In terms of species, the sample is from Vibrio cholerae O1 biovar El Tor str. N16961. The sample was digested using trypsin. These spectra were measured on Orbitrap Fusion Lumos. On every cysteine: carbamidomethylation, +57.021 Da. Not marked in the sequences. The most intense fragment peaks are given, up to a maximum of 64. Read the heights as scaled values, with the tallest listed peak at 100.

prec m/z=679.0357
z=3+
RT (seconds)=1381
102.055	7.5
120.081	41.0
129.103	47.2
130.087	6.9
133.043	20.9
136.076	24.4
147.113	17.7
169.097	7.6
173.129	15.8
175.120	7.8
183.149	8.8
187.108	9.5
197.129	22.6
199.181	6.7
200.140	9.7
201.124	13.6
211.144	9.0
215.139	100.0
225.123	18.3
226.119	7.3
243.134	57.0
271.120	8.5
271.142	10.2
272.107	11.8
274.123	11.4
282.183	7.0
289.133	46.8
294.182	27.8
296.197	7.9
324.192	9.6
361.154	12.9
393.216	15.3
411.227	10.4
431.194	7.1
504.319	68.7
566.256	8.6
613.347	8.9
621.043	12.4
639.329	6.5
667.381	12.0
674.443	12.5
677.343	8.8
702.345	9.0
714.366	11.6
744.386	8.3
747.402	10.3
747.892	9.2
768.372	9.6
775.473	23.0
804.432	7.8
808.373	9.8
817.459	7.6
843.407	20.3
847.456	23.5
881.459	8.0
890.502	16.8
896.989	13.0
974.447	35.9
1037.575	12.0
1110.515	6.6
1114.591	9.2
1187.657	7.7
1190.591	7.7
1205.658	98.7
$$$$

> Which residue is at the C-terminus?
Residue: lysine (K).

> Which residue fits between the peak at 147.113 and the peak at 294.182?
That is a gap of 147.069, so it matches phenylalanine (F) (residue mass 147.068).

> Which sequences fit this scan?
  ELVSLCKPAFDTGLPIFK	99%

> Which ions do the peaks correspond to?
- 102.06: a1
- 120.08: imm F
- 129.10: y1-18
- 130.09: y1-17
- 133.04: imm C(cam)
- 147.11: y1
- 169.10: int. PA
- 173.13: int. SL-28
- 183.15: int. LP-28
- 187.11: int. VS
- 201.12: int. SL
- 211.14: int. LP
- 215.14: a2
- 225.12: b2-18
- 243.13: b2
- 274.12: int. LC
- 289.13: int. CK
- 294.18: y2
- 324.19: b3-18
- 361.15: int. SLC
- 411.23: b4-18
- 431.19: int. PAFD
- 504.32: y4
- 667.38: y12^2
- 702.35: b6
- 747.40: y13^2
- 775.47: y7
- 847.46: y15^2
- 890.50: y8
- 896.99: y16^2
- 1037.58: y9
- 1187.66: y11-18
- 1205.66: y11

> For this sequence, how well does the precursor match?
The calculated m/z is 679.0359, so the error is -0.4 ppm.